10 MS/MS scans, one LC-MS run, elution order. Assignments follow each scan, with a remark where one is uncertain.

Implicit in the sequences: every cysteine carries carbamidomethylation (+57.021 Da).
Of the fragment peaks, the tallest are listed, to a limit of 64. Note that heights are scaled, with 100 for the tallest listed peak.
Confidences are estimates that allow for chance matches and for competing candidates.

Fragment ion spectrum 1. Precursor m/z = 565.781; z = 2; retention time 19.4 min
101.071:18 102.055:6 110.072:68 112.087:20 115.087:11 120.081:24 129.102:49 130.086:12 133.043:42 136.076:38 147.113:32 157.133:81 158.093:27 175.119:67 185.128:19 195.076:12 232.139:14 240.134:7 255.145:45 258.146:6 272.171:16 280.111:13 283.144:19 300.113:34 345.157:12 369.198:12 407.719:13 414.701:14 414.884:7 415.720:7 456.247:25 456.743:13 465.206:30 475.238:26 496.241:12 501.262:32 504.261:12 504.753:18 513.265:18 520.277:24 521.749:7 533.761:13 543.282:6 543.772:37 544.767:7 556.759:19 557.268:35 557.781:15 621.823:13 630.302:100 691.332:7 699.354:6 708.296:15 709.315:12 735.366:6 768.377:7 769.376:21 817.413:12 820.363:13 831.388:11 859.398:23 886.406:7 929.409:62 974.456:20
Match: AICRPTCPR - near certain
Modifications: only the fixed ones
Bonds covered: 6 of 8
Source protein: Keratin-associated protein 16-1 (KRTAP16-1, A8MUX0)
Ion assignments: Imm-R-NH3 = 112.087 | Imm-C(cam) = 133.043 | a2 = 157.133 | y1-NH3 = 158.093 | y1 = 175.119 | b2 = 185.128 | y2-NH3 = 255.145 | y2 = 272.171 | b3 = 345.157 | y7-NH3^2 = 465.206 | b4 = 501.262 | y8-NH3^2 = 521.749 | precursor-NH3^2 = 557.268 | y5 = 630.302 | b6 = 699.354 | y6-NH3 = 769.376 | b7 = 859.398 | y7-NH3 = 929.409

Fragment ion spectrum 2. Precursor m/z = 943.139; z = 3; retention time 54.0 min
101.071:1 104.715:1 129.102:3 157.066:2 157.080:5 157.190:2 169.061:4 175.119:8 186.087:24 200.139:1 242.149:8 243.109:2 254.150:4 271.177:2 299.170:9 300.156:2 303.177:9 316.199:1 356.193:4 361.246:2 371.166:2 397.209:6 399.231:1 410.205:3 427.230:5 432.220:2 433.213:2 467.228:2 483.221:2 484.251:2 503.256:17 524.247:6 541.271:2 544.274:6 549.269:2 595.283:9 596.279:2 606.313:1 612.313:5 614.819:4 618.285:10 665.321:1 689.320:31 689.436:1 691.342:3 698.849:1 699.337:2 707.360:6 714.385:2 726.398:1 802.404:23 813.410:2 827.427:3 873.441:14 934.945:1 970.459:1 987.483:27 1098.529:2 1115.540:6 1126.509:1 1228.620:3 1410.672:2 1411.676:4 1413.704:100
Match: AAVGYSYSSKTLSVFQAMENRMLDR with an M+3 precursor - likely
Ion assignments: Imm-Q = 101.071 | y1 = 175.119 | b3 = 242.149 | a4 = 271.177 | b4 = 299.170 | y7^2 = 467.228 | y8-NH3^2 = 524.247 | b6 = 549.269 | b12-NH3^2 = 606.313 | b12^2 = 614.819 | b14-H2O^2 = 698.849 | b11-NH3 = 1098.529 | b11 = 1115.540 | b12 = 1228.620 | y11 = 1410.672 | y11 isotope = 1411.676

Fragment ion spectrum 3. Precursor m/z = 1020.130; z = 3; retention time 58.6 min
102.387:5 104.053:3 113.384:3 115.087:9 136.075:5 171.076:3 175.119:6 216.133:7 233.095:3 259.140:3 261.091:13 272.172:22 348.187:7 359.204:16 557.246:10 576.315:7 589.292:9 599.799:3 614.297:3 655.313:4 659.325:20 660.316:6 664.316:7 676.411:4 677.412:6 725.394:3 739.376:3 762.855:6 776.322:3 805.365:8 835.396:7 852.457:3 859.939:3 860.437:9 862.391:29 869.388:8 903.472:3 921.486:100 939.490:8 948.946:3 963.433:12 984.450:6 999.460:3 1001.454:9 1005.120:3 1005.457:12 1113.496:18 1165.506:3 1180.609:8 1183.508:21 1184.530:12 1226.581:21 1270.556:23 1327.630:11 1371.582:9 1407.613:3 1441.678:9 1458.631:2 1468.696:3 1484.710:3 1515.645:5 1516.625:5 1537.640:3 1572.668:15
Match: MELERPGGNEITRGGSTSYGTGSETESPR with an M+3 precursor - very likely
Modifications: none
Bonds covered: 19 of 28
Source protein: Fibrinogen alpha chain (FGA, P02671)
Ion assignments: Imm-M = 104.053 | Imm-Y = 136.075 | y1 = 175.119 | a2 = 233.095 | b2 = 261.091 | y2 = 272.172 | y3 = 359.204 | b10^2 = 557.246 | y5 = 589.292 | b12-H2O^2 = 655.313 | b5 = 659.325 | b12^2 = 664.316 | y7 = 805.365 | y8 = 862.391 | y9 = 963.433 | b9 = 984.450 | b10 = 1113.496 | y11-H2O = 1165.506 | y11 = 1183.508 | b11 = 1226.581 | y12 = 1270.556 | b12 = 1327.630 | y13 = 1371.582 | y14 = 1458.631 | y15 = 1515.645 | y16 = 1572.668

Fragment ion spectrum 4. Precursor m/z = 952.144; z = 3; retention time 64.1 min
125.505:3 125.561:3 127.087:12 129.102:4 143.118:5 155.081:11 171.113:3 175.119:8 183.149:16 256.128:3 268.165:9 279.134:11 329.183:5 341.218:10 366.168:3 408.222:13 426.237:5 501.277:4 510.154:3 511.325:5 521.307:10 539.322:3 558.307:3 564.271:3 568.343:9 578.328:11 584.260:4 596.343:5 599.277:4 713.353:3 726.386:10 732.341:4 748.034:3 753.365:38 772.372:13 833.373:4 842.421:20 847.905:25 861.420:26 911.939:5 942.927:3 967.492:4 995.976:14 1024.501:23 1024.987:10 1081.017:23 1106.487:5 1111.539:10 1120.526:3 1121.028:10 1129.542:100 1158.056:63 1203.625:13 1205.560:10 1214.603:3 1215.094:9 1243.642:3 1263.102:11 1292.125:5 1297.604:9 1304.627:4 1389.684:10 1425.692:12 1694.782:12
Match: GLAVGIALVM[Oxidation]YGRMEEADALIESLCR with an M+1 precursor - long shot or GLAVGIALVMYGRM[Oxidation]EEADALIESLCR with an M+1 precursor - long shot or VFPNSAPLEGGTRLTICGWDFGFRR with an M+1 precursor - long shot
Ion assignments for the leading candidate: a2 = 143.118 | b2 = 171.113 | y1 = 175.119 | b4 = 341.218 | b6 = 511.325

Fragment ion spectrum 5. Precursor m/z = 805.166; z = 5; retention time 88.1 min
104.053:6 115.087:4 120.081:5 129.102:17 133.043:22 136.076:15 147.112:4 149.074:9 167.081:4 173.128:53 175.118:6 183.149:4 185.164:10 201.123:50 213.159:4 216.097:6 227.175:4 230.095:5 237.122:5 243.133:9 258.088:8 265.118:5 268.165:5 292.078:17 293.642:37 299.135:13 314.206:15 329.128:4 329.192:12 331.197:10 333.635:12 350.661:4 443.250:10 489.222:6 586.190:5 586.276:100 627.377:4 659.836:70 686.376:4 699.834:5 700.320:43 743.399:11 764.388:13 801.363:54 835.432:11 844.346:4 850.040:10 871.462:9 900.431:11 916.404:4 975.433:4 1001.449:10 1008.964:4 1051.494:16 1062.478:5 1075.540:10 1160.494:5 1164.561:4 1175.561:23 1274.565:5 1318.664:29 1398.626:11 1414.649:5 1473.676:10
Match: SLLESEDCKLPSNPCATTNACEKPIGSCVTNPCGPR with an M+2 precursor - likely or SLLESEDCKLPSNPCATTN[Deamidated]ACEKPIGSCVTNPCGPR with an M+1 precursor - long shot
Either deamidation, or the instrument picked a heavier isotope.
Source protein: Keratin, type I cuticular Ha3-II (KRT33B, Q14525)
Ion assignments for the leading candidate: Imm-C(cam) = 133.043 | a2 = 173.128 | y1 = 175.118 | b2 = 201.123 | TN internal = 216.097 | LL internal = 227.175 | PC-CO internal = 230.095 | LE internal = 243.133 | PC internal = 258.088 | PIG internal = 268.165 | y5^2 = 293.642 | PSN internal = 299.135 | b3 = 314.206 | PCA internal = 329.128 | y3 = 329.192 | y6^2 = 350.661 | b4 = 443.250 | y4 = 489.222 | y5 = 586.276 | y6 = 700.320 | y7 = 801.363 | y8 = 900.431 | y16^2 = 916.404 | y18^2 = 1008.964 | b9 = 1062.478 | b10 = 1175.561 | y13 = 1414.649 | b13 = 1473.676

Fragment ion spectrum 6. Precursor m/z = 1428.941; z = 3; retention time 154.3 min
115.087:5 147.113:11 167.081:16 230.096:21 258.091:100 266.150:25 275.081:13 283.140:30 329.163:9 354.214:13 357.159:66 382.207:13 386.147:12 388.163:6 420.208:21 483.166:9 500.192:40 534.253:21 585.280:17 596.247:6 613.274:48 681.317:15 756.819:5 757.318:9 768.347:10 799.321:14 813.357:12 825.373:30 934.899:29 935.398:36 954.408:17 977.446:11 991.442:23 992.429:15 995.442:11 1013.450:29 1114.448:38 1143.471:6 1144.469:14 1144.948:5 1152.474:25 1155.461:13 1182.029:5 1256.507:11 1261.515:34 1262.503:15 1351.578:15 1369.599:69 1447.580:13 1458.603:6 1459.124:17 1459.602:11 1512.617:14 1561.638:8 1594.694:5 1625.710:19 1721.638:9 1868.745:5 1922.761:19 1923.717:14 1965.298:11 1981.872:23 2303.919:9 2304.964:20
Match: PCVPPSCHGYTLPGACNIPANVSNCNWFCEGSFNGSEK - very likely
Modifications: only the fixed ones
Bonds covered: 22 of 37
Ion assignments: y1 = 147.113 | a2 = 230.096 | b2 = 258.091 | CN internal = 275.081 | PAN internal = 283.140 | a3 = 329.163 | b3 = 357.159 | PANV internal = 382.207 | PGAC internal = 386.147 | CNI internal = 388.163 | y4 = 420.208 | PGACN internal = 500.192 | y5 = 534.253 | PGACNI internal = 613.274 | y6 = 681.317 | y7 = 768.347 | y8 = 825.373 | b17^2 = 934.899 | b8 = 935.398 | y9 = 954.408 | b18^2 = 991.442 | y10 = 1114.448 | y20-H2O^2 = 1143.471 | y20^2 = 1152.474 | b10 = 1155.461 | b22^2 = 1182.029 | b11 = 1256.507 | y11 = 1261.515 | b12-H2O = 1351.578 | b12 = 1369.599 | y12 = 1447.580 | y26^2 = 1458.603 | y13 = 1561.638 | b15 = 1594.694 | y14 = 1721.638 | y16 = 1922.761 | b18 = 1981.872 | y20 = 2303.919

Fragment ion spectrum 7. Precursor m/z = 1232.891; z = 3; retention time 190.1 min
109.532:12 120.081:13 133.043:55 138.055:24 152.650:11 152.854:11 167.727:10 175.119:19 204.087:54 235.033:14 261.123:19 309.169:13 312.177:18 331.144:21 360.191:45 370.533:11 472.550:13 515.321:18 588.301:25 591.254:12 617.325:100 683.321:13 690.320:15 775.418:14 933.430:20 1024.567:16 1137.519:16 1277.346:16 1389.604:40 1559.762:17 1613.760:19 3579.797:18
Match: LGCPYVLDPEDYGPN[Deamidated]GLDIEWMQVNSDPAHHR with an M+1 precursor - very likely
Modifications: deamidation on N15
Bonds covered: 9 of 31
Source protein: V-set and immunoglobulin domain-containing protein 8 (VSIG8, P0DPA2)
Ion assignments: Imm-C(cam) = 133.043 | y1 = 175.119 | y5^2 = 309.169 | y2 = 312.177 | b3 = 331.144 | PYV internal = 360.191 | PYVLD internal = 588.301 | b5 = 591.254 | y5 = 617.325 | b6 = 690.320 | y8 = 933.430 | y20^2 = 1137.519 | y24^2 = 1389.604

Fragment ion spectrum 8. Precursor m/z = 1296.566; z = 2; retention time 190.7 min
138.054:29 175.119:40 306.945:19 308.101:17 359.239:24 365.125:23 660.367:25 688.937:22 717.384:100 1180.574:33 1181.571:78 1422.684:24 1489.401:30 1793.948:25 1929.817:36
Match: CFGPSICCADELGCFVGTAEALR with an M+2 precursor - very likely
Modifications: only the fixed ones
Bonds covered: 8 of 22
Source protein: Vasopressin-neurophysin 2-copeptin (AVP, P01185)
Ion assignments: y1 = 175.119 | b2 = 308.101 | y3 = 359.239 | b3 = 365.125 | y6 = 660.367 | y7 = 717.384 | y11 = 1180.574 | y11 isotope = 1181.571 | y13 = 1422.684

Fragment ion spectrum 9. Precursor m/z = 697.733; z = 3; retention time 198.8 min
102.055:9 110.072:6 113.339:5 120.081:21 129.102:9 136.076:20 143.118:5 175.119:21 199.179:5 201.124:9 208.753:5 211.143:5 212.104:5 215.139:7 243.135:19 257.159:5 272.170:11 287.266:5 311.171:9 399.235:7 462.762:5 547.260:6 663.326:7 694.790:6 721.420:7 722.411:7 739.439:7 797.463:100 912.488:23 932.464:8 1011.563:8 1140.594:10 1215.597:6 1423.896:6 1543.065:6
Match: unknown

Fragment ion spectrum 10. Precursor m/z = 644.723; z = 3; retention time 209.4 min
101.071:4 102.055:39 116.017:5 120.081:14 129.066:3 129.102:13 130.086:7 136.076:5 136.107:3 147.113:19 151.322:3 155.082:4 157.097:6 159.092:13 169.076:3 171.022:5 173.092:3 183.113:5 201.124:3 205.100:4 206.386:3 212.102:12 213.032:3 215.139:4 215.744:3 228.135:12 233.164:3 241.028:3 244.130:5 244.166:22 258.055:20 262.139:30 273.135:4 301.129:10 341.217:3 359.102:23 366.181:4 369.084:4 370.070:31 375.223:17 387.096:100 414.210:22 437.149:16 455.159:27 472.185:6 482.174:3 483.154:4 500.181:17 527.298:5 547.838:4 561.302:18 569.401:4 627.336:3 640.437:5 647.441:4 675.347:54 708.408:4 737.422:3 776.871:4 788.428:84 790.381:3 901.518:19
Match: VTIAQGGVLPNIQAVLLPK with an M+1 precursor - long shot or KKTVFPGAVPVLPASPPPK with an M+2 precursor - long shot
The evidence is split between these peptides.
Ion assignments for the leading candidate: Imm-Q = 101.071 | y1-H2O = 129.102 | y1-NH3 = 130.086 | y1 = 147.113 | b2-H2O = 183.113 | b2 = 201.124 | y2 = 244.166 | y5 = 569.401 | y6 = 640.437 | b8-H2O = 708.408

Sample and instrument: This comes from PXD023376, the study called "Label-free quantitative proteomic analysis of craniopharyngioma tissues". The biological source of the sample is Homo sapiens. The protein sample was treated with trypsin for digestion. Precursors were fragmented using HCD; instrument: Q Exactive Plus.